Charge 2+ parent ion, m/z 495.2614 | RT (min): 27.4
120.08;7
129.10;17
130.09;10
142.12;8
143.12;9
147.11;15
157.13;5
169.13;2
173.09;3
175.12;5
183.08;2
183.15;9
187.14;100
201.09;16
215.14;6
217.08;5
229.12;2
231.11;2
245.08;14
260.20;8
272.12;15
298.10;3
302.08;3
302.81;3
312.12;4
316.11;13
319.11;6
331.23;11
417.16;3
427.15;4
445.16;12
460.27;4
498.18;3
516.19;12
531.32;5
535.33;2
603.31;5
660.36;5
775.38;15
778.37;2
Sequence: TLDEAEAIK (0.99)
Share of listed intensity explained: 75% | Bond coverage: 7 of 8 | Source protein: Iron-sulfur cluster assembly scaffold protein IscU (iscU, B4EZU7) | Protein positions: 81-89 | Species: Proteus mirabilis
Fragment ions: 187.14 [a2+], 129.10 [y1-H2O+], 201.09 [EA internal], 272.12 [AEA internal], 147.11 [y1+], 775.38 [y7+], 245.08 [DE internal], 316.11 [DEA internal], 445.16 [DEAE internal], 331.23 [y3+], 130.09 [y1-NH3+], 260.20 [y2+], 215.14 [b2+], 217.08 [DE-CO internal], 531.32 [y5+], 660.36 [y6+], 460.27 [y4+], 298.10 [DEA-H2O internal], 173.09 [EA-CO internal], 183.08 [EA-H2O internal], 229.12 [LD internal]

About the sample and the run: The study's record names Candida albicans and Proteus mirabilis HI4320. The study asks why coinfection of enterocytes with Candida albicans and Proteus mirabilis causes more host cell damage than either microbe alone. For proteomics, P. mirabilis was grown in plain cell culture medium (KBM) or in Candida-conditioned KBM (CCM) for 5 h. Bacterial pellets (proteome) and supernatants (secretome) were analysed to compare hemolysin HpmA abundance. Sample conditions: strain: HI4320; medium: KBM cell culture medium; treatment: none (unconditioned medium); time: 5 h. Protease: trypsin. Acquisition instrument: Q Exactive HF.